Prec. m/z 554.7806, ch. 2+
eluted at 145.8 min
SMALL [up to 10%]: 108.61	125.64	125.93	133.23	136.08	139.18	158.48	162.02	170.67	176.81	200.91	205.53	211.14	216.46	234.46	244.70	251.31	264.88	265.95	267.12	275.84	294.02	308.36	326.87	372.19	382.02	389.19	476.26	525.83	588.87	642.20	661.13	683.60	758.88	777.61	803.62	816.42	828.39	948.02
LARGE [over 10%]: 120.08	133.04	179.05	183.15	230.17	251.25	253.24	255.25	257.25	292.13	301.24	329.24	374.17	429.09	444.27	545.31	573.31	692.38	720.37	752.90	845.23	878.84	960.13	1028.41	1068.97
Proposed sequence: [TMT6plex]-VDEFPLC[Carbamidomethyl] (99%)
Calculated mass: 1107.5473 Da; Precursor error: -0.6 ppm; Bonds covered: 6 of 6; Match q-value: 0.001; Source protein: Ribosomal protein L10 (A0A3Q2E1S8); Protein positions: 43-49; Peptide ends: one end was not made by the enzyme; Stretches of unproven order: none
Peak labels: 179.05 is y1 | 292.13 is y2 | 329.24 is b1 | 444.27 is b2 | 573.31 is b3 | 720.37 is b4 | 301.24 is a1 | 545.31 is a3 | 692.38 is a4 | 374.17 is int(EFP) | 120.08 is imm F | 133.04 is imm C(cam) | 230.17 is tag ion

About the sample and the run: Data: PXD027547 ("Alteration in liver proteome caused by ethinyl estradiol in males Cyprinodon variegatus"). The biological source of the sample is Cyprinodon variegatus. Sample details: run type: fraction series; material: liver; sex: male; TMT mix: 5 ethinyl estradiol 100 ng/L pools and 5 solvent control (DMSO) pools; time: 7 days exposure. Enzyme used for proteolysis: trypsin. Note that the instrument was LTQ Orbitrap Elite.